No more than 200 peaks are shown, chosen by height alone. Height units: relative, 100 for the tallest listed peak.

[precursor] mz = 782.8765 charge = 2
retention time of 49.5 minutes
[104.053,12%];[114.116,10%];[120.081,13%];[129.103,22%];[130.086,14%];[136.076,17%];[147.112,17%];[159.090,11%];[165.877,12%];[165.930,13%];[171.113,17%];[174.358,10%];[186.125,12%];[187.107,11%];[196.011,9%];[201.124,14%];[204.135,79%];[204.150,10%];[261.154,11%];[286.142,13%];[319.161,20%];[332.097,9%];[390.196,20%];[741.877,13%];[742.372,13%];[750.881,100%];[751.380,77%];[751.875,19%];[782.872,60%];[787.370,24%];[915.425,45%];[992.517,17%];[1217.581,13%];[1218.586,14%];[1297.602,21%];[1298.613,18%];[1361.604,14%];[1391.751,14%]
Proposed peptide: REC(+57.02)EVLQM(+15.99)LADGK (prob. 99%)
Mods: carbamidomethylation on C3 and oxidation on M8
Elemental formula: C63H109N19O23S2
Calculated mass: 1563.7385 Da
Intensity explained: 40%
Bonds covered: 6 of 12
Annotation:
  147.112 y1 +K
  204.135 y2 +G
  319.161 y3 +D
  390.196 y4 +A
  787.370 b6
  915.425 b7 +Q
  1361.604 b11
  129.103 y1-H2O
  130.086 y1-NH3
  187.107 y2-NH3
  782.872 p++
  104.053 imm M

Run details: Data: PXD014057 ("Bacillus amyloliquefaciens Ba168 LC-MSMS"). The biological material was derived from Bacillus amyloliquefaciens. Recorded for this sample: strain: Ba168 (CGMCC 6462); material: culture supernatant proteins; medium: inorganic nitrogen medium (glucose, ammonium sulfate); time: 72 h; extract: ammonium sulfate precipitate, tryptic digest. Digestion enzyme: trypsin. The measurements were made on Q Exactive.